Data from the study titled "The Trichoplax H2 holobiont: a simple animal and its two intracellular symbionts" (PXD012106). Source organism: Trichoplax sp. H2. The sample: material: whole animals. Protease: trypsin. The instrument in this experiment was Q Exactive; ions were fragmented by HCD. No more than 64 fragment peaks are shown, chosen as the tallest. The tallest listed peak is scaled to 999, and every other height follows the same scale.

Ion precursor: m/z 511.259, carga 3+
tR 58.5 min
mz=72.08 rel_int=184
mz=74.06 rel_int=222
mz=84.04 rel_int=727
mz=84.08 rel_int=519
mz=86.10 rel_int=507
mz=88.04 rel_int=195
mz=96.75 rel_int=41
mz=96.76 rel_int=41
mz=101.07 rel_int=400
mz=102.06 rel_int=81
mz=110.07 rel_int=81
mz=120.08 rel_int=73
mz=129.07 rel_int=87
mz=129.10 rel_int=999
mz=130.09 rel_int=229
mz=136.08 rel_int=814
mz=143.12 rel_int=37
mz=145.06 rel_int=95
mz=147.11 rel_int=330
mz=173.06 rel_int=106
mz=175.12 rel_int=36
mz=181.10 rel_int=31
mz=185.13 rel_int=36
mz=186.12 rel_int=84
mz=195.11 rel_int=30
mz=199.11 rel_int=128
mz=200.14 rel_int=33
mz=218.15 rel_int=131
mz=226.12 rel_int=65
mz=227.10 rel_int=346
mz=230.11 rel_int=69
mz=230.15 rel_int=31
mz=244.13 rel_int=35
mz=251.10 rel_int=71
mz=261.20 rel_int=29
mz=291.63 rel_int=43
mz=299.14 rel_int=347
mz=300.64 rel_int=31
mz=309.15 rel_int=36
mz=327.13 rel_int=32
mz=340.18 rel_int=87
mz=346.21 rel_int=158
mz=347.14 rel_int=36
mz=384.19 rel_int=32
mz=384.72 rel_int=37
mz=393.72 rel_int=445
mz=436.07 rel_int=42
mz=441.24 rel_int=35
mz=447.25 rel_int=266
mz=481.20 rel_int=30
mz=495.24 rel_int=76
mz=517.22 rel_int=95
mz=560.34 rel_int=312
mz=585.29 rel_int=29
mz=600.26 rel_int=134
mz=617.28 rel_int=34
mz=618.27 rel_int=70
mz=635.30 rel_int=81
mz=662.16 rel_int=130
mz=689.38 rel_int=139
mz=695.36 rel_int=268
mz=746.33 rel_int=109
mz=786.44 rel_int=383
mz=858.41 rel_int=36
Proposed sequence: DGDKTTQPELTGAAK 99%
Mods: none; Monoisotopic mass: 1530.7526 Da; Matched intensity: 66%; Bonds covered: 10 of 14; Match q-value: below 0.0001; From protein: Cytosol aminopeptidase (TRIADDRAFT_32578, B3SB51); Location: 11-25; Order taken from the database: D1-G2, D3-T5, G12-A13
Assignments:
y1^2: 74.06
Imm-E-H2O: 84.04
Imm-K-NH3: 84.08
Imm-L/I: 86.10
a1: 88.04
Imm-Q: 101.07
Imm-E: 102.06
y1-H2O: 129.10
y1-NH3: 130.09
a2: 145.06
y1: 147.11
b2: 173.06
y2-H2O: 200.14
y2: 218.15
internal TGA: 230.11
b6-H2O^2: 300.64
internal PEL: 340.18
y4: 346.21
y8-H2O^2: 384.72
y8^2: 393.72
internal PELT: 441.24
y5: 447.25
b5: 517.22
y6: 560.34
b6-H2O: 600.26
b6: 618.27
y7: 689.38
b7: 746.33
y8: 786.44